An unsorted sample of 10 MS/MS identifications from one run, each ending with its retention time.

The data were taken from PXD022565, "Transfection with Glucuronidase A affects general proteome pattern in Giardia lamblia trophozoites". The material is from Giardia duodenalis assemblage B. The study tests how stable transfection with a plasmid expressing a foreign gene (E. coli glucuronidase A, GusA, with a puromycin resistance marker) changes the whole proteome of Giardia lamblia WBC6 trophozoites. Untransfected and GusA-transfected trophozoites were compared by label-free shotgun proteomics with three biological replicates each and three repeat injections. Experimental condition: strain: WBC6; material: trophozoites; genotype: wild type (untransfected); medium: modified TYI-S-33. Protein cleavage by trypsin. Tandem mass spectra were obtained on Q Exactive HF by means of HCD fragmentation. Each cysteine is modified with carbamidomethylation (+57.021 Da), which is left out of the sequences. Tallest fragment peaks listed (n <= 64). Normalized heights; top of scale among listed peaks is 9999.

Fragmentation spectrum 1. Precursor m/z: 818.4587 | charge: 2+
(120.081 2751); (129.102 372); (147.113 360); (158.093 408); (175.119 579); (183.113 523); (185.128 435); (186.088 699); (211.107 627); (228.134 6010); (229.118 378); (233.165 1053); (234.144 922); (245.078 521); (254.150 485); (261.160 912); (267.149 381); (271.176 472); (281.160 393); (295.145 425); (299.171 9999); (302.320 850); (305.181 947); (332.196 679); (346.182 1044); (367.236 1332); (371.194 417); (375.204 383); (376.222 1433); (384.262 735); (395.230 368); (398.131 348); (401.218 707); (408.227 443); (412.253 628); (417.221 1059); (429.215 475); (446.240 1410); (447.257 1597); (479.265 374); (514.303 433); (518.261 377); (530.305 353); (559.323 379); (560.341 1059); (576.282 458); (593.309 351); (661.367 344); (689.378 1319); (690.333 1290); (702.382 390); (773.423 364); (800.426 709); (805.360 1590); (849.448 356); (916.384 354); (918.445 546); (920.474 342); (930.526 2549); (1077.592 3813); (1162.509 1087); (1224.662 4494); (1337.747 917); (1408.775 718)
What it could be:
* INALFFIQELAAASK - 0.99
Marked peaks: 299.171: b3+; 228.134: b2+; 1224.662: y11+; 1077.592: y10+; 120.081: Imm-F; 930.526: y9+; 447.257: y5+; 376.222: y4+; 446.240: internal NALF; 689.378: y7+; 560.341: y6+; 233.165: internal LF-CO; 305.181: y3+; 234.144: y2+; 1337.747: y12+; 261.160: internal LF; 384.262: a4+; 1408.775: y13+; 186.088: internal NA; 332.196: internal ALF; 412.253: b4+; 211.107: b2-NH3+; 271.176: a3+; 408.227: internal LFF; 185.128: internal AL; 295.145: internal FF; 371.194: internal IQE; 158.093: internal NA-CO; 281.160: b3-H2O+; 267.149: internal FF-CO; 559.323: b5+; 518.261: internal FIQE; 479.265: internal ALFF; 129.102: y1-H2O+; 395.230: b4-NH3+; 147.113: y1+
Likely interfering peptide: ENDGVGCAILFIDEIDCIAGNR/3 at m/z 817.71, with 175.119: y1+; 346.182: y3+; 417.221: y4+; 530.305: y5+; 690.333: y6+; 805.360: y7+; 916.384: b9+; 918.445: y8+; 1162.509: y10+
Elution time: 66.3 minutes

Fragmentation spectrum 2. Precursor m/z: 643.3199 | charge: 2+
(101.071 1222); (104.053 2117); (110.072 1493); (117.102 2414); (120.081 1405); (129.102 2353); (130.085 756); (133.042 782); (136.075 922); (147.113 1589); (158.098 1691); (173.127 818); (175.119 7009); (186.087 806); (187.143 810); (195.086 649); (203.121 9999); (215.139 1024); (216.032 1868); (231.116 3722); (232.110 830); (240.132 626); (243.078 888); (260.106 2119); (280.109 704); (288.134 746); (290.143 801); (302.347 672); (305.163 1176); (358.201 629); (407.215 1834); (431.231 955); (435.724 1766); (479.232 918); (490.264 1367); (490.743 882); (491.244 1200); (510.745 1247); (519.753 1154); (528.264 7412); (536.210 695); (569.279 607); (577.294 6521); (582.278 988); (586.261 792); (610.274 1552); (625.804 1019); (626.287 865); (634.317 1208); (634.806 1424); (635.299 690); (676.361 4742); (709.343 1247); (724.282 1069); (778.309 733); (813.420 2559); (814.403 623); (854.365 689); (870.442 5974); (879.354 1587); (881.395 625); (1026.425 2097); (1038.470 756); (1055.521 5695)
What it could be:
* MVGQGHVSSIDR - 0.99
Marked peaks: 203.121: a2+; 528.264: y10++; 175.119: y1+; 577.294: y5+; 870.442: y8+; 1055.521: y10+; 676.361: y6+; 231.116: b2+; 813.420: y7+; 104.053: Imm-M; 407.215: y7++; 435.724: y8++; 610.274: b6+; 110.072: Imm-H; 634.806: p-NH3++; 490.264: y4+; 709.343: b7+; 101.071: Imm-Q; 634.317: p-H2O++; 491.244: y9-NH3++; 519.753: y10-NH3++; 582.278: a6+; 490.743: y9-H2O++; 186.087: internal GQ; 290.143: y2+; 288.134: b3+; 195.086: internal GH
Elution time: 16.9 minutes

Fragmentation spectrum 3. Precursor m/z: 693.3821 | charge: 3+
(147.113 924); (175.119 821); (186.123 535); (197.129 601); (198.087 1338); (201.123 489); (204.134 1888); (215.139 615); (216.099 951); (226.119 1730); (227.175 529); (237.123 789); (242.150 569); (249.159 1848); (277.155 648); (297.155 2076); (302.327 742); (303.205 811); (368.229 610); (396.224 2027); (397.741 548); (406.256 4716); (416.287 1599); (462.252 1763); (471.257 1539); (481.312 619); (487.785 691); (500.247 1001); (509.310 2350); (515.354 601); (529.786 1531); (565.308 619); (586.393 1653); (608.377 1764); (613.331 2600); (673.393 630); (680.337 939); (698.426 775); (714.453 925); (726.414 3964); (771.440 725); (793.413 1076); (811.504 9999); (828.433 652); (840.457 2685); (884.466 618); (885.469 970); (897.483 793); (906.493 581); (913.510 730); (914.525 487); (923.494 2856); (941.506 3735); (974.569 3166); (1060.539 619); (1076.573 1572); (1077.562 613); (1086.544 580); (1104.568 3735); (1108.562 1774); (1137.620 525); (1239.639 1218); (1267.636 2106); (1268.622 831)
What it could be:
* VRDELINTYYPQAVLVGK - 0.99
Marked peaks: 811.504: y8+; 406.256: y8++; 726.414: b6+; 941.506: b8+; 1104.568: b9+; 974.569: y9+; 923.494: b8-H2O+; 840.457: b7+; 613.331: b5+; 509.310: internal PQAVL; 1267.636: b10+; 297.155: internal PQA; 396.224: internal PQAV; 204.134: y2+; 608.377: internal PQAVLV; 462.252: b8-H2O++; 226.119: internal PQ; 586.393: y6+; 416.287: y4+; 1076.573: a9+; 471.257: b8++; 198.087: internal NT-H2O; 1239.639: a10+; 500.247: b4+; 216.099: internal NT; 714.453: y7+; 147.113: y1+; 303.205: y3+; 913.510: a8+; 487.785: y9++; 515.354: y5+; 397.741: y8-NH3++; 186.123: y2-H2O+; 227.175: internal LI
Elution time: 42.5 minutes

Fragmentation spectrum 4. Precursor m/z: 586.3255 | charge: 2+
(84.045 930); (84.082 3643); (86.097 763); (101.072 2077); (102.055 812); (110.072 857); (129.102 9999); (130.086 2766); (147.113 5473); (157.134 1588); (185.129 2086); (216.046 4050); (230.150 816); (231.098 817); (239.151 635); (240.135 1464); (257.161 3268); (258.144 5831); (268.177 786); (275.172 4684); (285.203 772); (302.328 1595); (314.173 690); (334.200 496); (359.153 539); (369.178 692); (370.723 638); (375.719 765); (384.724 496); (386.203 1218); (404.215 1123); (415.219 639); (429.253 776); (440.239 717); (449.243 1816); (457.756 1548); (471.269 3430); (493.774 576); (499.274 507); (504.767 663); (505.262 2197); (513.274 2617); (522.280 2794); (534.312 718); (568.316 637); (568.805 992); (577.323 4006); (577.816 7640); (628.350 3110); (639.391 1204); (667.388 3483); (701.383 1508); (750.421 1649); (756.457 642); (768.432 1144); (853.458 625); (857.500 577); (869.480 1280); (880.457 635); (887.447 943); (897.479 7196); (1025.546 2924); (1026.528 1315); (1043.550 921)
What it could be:
* KRGEPVTEQK - 0.99
Marked peaks: 129.102: y1-H2O+; 577.816: p-NH3++; 897.479: b8+; 258.144: y2-NH3+; 147.113: y1+; 275.172: y2+; 577.323: p-H2O++; 84.082: Imm-K-NH3; 667.388: b6+; 471.269: b4+; 257.161: y2-H2O+; 1025.546: b9+; 522.280: y9++; 130.086: y1-NH3+; 513.274: b9++; 505.262: y4+; 101.072: Imm-Q; 449.243: b8++; 750.421: b7-H2O+; 701.383: y6+; 1026.528: y9-NH3+; 869.480: a8+; 386.203: y3-H2O+; 639.391: a6+; 768.432: b7+; 404.215: y3+; 887.447: y8+; 84.045: Imm-E-H2O; 1043.550: y9+; 231.098: internal TE; 102.055: Imm-E; 268.177: b2-NH3+; 285.203: b2+; 375.719: b7-H2O++; 440.239: b8-H2O++; 568.316: b5+; 880.457: b8-NH3+; 384.724: b7++; 334.200: b6++
Elution time: 11.3 minutes

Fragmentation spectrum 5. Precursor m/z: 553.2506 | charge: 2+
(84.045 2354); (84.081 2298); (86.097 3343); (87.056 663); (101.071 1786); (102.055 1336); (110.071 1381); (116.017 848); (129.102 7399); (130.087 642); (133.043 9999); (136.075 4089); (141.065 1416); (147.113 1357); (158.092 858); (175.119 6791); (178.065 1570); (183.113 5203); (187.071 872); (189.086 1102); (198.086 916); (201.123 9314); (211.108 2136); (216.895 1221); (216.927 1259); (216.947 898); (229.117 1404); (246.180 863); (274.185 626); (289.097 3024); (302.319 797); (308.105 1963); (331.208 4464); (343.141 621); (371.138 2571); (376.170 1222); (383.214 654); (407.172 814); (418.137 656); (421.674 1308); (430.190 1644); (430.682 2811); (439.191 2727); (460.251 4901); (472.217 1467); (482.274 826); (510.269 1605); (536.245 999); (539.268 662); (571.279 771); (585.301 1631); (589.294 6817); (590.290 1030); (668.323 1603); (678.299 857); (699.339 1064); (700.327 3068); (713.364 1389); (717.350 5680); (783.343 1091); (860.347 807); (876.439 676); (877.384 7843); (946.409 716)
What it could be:
* EVCQEEGVR - 0.99
Marked peaks: 133.043: Imm-C(cam); 201.123: a2+; 877.384: y7+; 589.294: y5+; 175.119: y1+; 717.350: y6+; 460.251: y4+; 331.208: y3+; 700.327: y6-NH3+; 289.097: internal CQ; 430.682: y7-NH3++; 439.191: y7++; 371.138: b3-H2O+; 84.045: Imm-E-H2O; 211.108: b2-H2O+; 101.071: Imm-Q; 430.190: y7-H2O++; 229.117: b2+; 102.055: a1+; 699.339: y6-H2O+; 187.071: internal EG; 158.092: y1-NH3+; 860.347: y7-NH3+; 571.279: y5-H2O+; 418.137: internal CQE; 274.185: y2+
Elution time: 14.5 minutes

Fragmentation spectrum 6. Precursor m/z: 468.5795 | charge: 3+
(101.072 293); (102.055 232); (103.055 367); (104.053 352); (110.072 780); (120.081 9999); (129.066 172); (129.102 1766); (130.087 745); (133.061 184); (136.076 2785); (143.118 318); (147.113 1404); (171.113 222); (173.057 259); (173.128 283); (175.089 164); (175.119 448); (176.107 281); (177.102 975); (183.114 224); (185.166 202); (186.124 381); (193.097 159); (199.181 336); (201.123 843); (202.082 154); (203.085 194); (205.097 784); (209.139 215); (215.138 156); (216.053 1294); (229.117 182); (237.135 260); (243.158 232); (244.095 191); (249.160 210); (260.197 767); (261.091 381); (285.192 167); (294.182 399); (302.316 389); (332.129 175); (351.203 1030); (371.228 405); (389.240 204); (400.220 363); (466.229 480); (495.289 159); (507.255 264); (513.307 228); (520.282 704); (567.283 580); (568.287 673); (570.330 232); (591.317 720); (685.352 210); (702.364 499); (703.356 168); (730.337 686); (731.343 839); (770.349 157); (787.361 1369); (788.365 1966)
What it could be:
* GKVDLGDQAMELK - 0.99
Marked peaks: 129.102: y1-H2O+; 147.113: y1+; 260.197: y2+; 130.087: y1-NH3+; 591.317: y5+; 520.282: y4+; 702.364: p++; 371.228: y3-H2O+; 186.124: b2+; 400.220: b4+; 104.053: Imm-M; 101.072: Imm-Q; 570.330: b6+; 102.055: Imm-E; 513.307: b5+; 685.352: b7+; 389.240: y3+; 285.192: b3+; 495.289: b5-H2O+
Likely interfering peptide: FGYTDGFK/2 at m/z 467.72, with 205.097: b2+; 294.182: y2+; 351.203: y3+; 466.229: y4+; 730.337: y6+; 787.361: y7+
Elution time: 28.7 minutes

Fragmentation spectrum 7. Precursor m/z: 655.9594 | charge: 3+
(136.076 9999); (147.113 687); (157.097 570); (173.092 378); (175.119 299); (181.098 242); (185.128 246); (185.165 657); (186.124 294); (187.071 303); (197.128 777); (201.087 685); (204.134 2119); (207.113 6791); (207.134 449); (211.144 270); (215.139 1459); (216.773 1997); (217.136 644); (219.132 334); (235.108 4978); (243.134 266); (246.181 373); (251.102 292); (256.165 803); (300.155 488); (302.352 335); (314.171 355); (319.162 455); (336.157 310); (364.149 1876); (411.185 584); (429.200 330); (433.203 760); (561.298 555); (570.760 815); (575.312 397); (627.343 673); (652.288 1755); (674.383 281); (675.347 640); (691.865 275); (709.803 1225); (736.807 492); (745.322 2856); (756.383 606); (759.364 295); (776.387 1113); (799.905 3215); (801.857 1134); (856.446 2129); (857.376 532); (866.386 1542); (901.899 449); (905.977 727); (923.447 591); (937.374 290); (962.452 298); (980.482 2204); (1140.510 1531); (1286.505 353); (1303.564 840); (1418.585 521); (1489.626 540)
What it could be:
* YAEIADYCGFTNKNDGK - 0.99
Marked peaks: 136.076: Imm-Y; 207.113: a2+; 235.108: b2+; 745.322: y13++; 980.482: y9+; 204.134: y2+; 364.149: b3+; 652.288: y11++; 866.386: y15++; 1140.510: y10+; 215.139: internal EI-CO; 709.803: y12++; 801.857: y14++; 776.387: y7+; 1303.564: y11+; 570.760: y10++; 433.203: y4+; 147.113: y1+; 201.087: internal AE; 675.347: y6+; 923.447: y8+; 561.298: y5+; 1489.626: y13+; 857.376: y15-H2O++; 1418.585: y12+; 736.807: y13-NH3++; 300.155: internal IAD; 319.162: y3+; 901.899: y16++; 173.092: internal AE-CO; 314.171: internal AEI; 429.200: internal EIAD; 336.157: a3+; 187.071: internal AD; 962.452: y9-H2O+; 759.364: y7-NH3+; 186.124: y2-H2O+; 243.134: internal EI; 185.128: internal IA
Elution time: 30.7 minutes

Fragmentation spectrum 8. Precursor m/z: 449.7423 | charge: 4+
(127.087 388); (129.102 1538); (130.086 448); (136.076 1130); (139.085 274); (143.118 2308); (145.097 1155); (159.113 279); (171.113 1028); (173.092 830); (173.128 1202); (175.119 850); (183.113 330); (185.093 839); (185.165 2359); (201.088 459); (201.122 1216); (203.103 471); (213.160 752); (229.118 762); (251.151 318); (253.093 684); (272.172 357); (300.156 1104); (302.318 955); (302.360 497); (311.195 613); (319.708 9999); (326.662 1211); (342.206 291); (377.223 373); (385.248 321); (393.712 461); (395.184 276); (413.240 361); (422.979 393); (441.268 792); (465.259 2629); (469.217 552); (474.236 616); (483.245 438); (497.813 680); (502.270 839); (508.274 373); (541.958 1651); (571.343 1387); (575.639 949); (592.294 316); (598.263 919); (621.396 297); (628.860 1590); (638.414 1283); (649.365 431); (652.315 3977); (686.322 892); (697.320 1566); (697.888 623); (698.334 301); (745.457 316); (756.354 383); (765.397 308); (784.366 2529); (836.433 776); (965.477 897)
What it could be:
* ATTEHDFLKDPIRPR - 0.99
Marked peaks: 319.708: y5++; 465.259: y11+++; 541.958: y13+++; 628.860: y10++; 571.343: y9++; 638.414: y5+; 145.097: a2+; 575.639: y14+++; 175.119: y1+; 173.092: b2+; 441.268: y7++; 497.813: y8++; 311.195: y5-NH3++; 377.223: y6++; 508.274: y12+++; 272.172: y2+
Elution time: 27.2 minutes

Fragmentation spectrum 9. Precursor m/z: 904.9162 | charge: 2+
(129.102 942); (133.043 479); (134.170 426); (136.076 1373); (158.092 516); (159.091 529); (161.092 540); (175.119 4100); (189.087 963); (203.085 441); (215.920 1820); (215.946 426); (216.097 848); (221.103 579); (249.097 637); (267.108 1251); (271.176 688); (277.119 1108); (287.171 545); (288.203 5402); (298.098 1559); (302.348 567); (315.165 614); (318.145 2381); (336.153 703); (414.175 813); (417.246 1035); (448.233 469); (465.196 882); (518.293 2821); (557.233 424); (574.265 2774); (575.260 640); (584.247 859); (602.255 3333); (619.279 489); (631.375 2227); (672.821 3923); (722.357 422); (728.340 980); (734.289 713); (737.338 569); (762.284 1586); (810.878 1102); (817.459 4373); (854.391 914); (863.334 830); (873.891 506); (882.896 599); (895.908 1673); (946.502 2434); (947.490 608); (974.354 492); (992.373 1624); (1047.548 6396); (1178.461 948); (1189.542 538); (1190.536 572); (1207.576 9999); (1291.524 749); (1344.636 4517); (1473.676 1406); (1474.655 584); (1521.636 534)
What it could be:
* TSFEHCTEWLTELR - 0.99
Marked peaks: 1207.576: y9+; 1047.548: y8+; 288.203: y2+; 1344.636: y10+; 817.459: y6+; 175.119: y1+; 672.821: y10++; 602.255: b5+; 518.293: y4+; 574.265: a5+; 946.502: y7+; 318.145: b3-H2O+; 631.375: y5+; 895.908: p-H2O++; 992.373: b8+; 762.284: b6+; 298.098: internal HC; 1473.676: y11+; 267.108: internal EH; 277.119: internal FE; 810.878: y12++; 417.246: y3+; 728.340: y11-H2O++; 189.087: b2+; 1178.461: b9+; 854.391: y13++; 465.196: b4+; 584.247: b5-H2O+; 863.334: b7+; 414.175: internal FEH; 1291.524: b10+; 734.289: a6+; 336.153: b3+; 271.176: y2-NH3+; 249.097: internal EH-H2O; 1190.536: y9-NH3+; 737.338: y11++; 161.092: a2+; 1521.636: b12+; 159.091: Imm-W; 158.092: y1-NH3+; 974.354: b8-H2O+; 133.043: Imm-C(cam)
Elution time: 42.1 minutes

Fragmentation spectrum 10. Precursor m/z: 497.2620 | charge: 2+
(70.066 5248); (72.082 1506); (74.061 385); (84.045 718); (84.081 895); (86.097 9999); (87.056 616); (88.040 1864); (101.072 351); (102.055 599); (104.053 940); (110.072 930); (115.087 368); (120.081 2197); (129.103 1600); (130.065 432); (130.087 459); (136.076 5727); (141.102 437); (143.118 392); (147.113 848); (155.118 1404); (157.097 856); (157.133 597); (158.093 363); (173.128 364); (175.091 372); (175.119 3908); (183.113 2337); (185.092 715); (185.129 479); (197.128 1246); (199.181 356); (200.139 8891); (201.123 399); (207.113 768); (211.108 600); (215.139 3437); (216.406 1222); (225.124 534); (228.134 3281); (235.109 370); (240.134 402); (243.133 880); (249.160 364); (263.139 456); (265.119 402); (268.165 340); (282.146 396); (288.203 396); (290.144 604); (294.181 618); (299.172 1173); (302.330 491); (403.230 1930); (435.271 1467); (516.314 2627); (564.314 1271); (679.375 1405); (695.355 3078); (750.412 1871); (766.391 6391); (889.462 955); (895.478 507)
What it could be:
* NLAMEFLR - 0.99
Marked peaks: 86.097: Imm-L/I; 200.139: a2+; 766.391: y6+; 175.119: y1+; 228.134: b2+; 695.355: y5+; 120.081: Imm-F; 435.271: y3+; 564.314: y4+; 299.172: b3+; 104.053: Imm-M; 84.045: Imm-E-H2O; 87.056: a1+; 211.108: b2-NH3+; 102.055: Imm-E; 157.133: internal LA-CO; 185.129: internal LA; 282.146: b3-NH3+; 288.203: y2+; 158.093: y1-NH3+
Likely interfering peptide: ELAYLIDR/2 at m/z 496.77, with 243.133: b2+; 290.144: y2+; 403.230: y3+; 516.314: y4+; 679.375: y5+; 750.412: y6+
Elution time: 41.9 minutes